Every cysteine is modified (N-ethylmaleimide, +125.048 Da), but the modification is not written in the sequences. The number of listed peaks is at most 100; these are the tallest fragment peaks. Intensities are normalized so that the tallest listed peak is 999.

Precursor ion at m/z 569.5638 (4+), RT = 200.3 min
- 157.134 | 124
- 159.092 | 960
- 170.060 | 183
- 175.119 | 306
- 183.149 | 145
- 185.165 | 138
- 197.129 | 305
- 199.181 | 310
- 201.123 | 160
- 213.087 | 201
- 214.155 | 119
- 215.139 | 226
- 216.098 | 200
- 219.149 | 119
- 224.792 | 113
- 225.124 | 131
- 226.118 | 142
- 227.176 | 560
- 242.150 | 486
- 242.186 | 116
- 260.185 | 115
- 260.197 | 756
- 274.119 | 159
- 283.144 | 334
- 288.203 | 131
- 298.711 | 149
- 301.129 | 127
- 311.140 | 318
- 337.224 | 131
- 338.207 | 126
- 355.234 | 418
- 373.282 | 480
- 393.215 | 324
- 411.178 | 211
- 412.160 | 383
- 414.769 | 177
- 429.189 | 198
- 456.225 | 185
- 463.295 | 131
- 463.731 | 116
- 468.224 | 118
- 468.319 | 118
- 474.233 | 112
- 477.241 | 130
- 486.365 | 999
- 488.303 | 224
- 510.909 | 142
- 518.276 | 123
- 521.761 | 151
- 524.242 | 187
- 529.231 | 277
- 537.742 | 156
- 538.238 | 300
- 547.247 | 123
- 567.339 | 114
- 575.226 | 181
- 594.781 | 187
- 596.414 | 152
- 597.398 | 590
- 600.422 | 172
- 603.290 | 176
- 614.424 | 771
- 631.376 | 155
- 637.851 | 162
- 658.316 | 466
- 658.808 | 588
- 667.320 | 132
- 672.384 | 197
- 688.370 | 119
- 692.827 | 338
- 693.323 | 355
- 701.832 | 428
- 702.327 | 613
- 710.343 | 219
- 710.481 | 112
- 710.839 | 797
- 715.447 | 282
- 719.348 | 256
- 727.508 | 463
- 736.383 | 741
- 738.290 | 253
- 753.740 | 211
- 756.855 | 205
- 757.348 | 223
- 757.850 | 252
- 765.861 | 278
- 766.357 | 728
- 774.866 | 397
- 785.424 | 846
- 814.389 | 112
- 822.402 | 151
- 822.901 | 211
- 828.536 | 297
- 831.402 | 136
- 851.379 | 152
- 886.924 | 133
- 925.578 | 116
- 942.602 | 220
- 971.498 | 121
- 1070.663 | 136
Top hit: QYHYYLSHLQSQLQLLLK
Conf.: 99%
Modifications: none
Chemical formula: C107H163N27O28
Mass error: +4.4 ppm
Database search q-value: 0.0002
From protein: Alsin homolog (Als2, Q9VNZ8)
Observed mass: 2274.226 Da
Residues whose order the peaks leave open: Q1-H3, Y4-L9, L17-K18
Interpreted peaks:
* 260.20 = y(2)+
* 373.28 = y(3)+
* 486.37 = y(4)+
* 614.42 = y(5)+
* 727.51 = y(6)+
* 942.60 = y(8)+
* 1070.66 = y(9)+
* 429.19 = b(3)+
* 603.29 = b(9)++
* 667.32 = b(10)++
* 710.84 = b(11)++
* 774.87 = b(12)++
* 831.40 = b(13)++
* 242.19 = y(2)-H2O+
* 597.40 = y(5)-NH3+
* 710.48 = y(6)-NH3+
* 925.58 = y(8)-NH3+
* 274.12 = b(2)-H2O+
* 411.18 = b(3)-H2O+
* 412.16 = b(3)-NH3+
* 575.23 = b(4)-NH3+
* 738.29 = b(5)-NH3+
* 851.38 = b(6)-NH3+
* 537.74 = b(8)-H2O++
* 538.24 = b(8)-NH3++
* 594.78 = b(9)-NH3++
* 658.32 = b(10)-H2O++
* 658.81 = b(10)-NH3++
* 701.83 = b(11)-H2O++
* 702.33 = b(11)-NH3++
* 765.86 = b(12)-H2O++
* 766.36 = b(12)-NH3++
* 822.40 = b(13)-H2O++
* 822.90 = b(13)-NH3++
* 886.92 = b(14)-NH3++
* 199.18 = internal LL-CO
* 201.12 = internal LS
* 214.16 = internal LQ-CO
* 216.10 = internal QS
* 227.18 = internal LL
* 242.15 = internal LQ
* 301.13 = internal YH
* 355.23 = internal LQL
* 468.32 = internal LQLL

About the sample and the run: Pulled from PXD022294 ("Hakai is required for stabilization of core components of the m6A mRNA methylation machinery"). Material from Drosophila melanogaster was analysed. Recorded for this sample: strain: S2R+; material: cells; genotype: control knockdown (lacZ dsRNA). Enzyme: trypsin. Recorded with HCD fragmentation (instrument: Q Exactive Plus).